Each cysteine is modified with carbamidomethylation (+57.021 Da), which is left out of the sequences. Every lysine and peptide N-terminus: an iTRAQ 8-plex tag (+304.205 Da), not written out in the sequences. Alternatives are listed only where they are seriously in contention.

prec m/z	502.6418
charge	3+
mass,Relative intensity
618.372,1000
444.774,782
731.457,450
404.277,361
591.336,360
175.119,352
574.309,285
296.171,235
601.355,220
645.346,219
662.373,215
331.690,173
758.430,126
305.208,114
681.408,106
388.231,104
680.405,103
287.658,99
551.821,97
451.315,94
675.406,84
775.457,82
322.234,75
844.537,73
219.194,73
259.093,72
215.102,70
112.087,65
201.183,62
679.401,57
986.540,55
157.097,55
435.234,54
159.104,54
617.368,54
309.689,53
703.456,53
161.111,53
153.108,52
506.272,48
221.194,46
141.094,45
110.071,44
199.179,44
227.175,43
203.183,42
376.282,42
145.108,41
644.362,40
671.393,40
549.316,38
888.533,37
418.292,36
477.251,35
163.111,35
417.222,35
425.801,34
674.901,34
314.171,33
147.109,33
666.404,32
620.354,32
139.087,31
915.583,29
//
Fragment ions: {"y1+ +R": 175.119, "y4+ +PYR": 591.336, "y4++": 296.171, "y5+ +A": 662.373, "y5++": 331.690, "y6+ +L": 775.457, "y6++": 388.231, "y7+ +L": 888.533, "y7++": 444.774, "y9++ +VD": 551.821, "b1+ +V": 404.277, "b3+ +VD": 618.372, "b4+ +L": 731.457, "b5+ +L": 844.537, "b6+ +A": 915.583, "b9++ +PYR": 666.404, "y3-NH3+": 477.251, "y4-NH3+": 574.309, "y4-NH3++": 287.658, "y5-NH3+": 645.346, "y6-NH3+": 758.430, "y8-NH3+": 986.540, "a1+": 376.282, "internal-LL-CO": 199.179, "internal-VD": 215.102, "internal-LL": 227.175, "internal-PYR": 417.222, "immonium R-NH3": 112.087}
ID: VVDLLAPYRR
Confidence in the match: 0.99
PTMs: only the fixed ones; Elemental formula: C62[13C]7H116N19[15N]O17; Precursor mass error: +0.2 ppm; Matched intensity: 72%; Bonds covered: 6 of 9; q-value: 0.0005; Neutral mass: 1504.904 Da; Stretches of unproven order: V2-D3, P7-R9

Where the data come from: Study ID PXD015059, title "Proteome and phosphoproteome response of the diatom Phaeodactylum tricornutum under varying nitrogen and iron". This sample is of Phaeodactylum tricornutum origin. Proteins were proteolysed with trypsin. The instrument in this experiment was LTQ Orbitrap Velos.